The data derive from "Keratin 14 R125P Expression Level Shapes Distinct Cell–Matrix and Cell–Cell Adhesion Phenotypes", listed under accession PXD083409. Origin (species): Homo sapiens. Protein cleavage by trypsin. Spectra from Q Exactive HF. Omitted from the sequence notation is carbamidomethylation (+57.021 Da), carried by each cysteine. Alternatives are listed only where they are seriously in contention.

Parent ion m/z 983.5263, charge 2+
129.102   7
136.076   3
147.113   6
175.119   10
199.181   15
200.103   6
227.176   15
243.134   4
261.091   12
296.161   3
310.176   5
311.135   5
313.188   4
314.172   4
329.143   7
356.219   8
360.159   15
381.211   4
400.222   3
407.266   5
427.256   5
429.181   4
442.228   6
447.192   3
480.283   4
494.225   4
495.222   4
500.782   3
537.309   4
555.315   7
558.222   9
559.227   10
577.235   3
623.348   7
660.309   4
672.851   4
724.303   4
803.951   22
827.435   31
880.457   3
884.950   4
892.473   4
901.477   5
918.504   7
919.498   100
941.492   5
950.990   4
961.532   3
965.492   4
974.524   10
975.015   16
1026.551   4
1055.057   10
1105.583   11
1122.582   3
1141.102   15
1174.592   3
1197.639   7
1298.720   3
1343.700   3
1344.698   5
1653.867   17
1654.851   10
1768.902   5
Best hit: LMDIKSRLEQEIATYR
Posterior probability: 0.90
Calculated monoisotopic mass: 1965.0353 Da
Mass error: +1.4 ppm
Explained intensity: 22%
From protein: Keratin, type I cytoskeletal 19 (KRT19, P08727)
Residues: 366-381
Order not fixed by the main ion series: L1-D3, I4-R7, L8-E9, Q10-E11, I12-Y15
Matched peaks: imm. Y 136.076, y1 175.119, int EIA-H2O 296.161, int EIA 314.172, b3 360.159, int QEIA 442.228, y5 623.348, y13++ 803.951, y7 880.457, parent-H2O++ 974.524, parent-NH3++ 975.015, y9 1122.582, b10-NH3 1197.639, b11 1343.700, b11 isotope 1344.698